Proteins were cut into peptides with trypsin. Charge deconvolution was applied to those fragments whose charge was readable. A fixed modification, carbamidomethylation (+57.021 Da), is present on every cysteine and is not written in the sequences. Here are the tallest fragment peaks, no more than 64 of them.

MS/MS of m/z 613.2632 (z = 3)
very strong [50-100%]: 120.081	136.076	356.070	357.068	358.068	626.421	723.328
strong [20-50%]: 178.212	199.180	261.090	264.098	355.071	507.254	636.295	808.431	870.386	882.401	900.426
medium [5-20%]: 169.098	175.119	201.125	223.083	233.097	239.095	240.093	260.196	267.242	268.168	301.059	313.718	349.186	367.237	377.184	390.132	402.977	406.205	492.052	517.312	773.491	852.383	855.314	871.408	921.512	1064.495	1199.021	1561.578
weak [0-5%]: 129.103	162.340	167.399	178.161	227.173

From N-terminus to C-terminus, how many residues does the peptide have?
16 amino acid residues.

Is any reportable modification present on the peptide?
None to report.

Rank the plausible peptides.
1. MEEMYGNIFSETGSSR	99%

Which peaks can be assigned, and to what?
y7 = 723.328 | immonium F = 120.081 | immonium Y = 136.076 | y8 = 870.386 | y5 = 507.254 | y6 = 636.295 | b2 = 261.090 | y4 = 406.205 | b3 = 390.132 | y3 = 349.186 | y8-H2O = 852.383 | y1 = 175.119 | a2 = 233.097

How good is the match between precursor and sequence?
Calculated m/z: 613.2626; error: +1.0 ppm.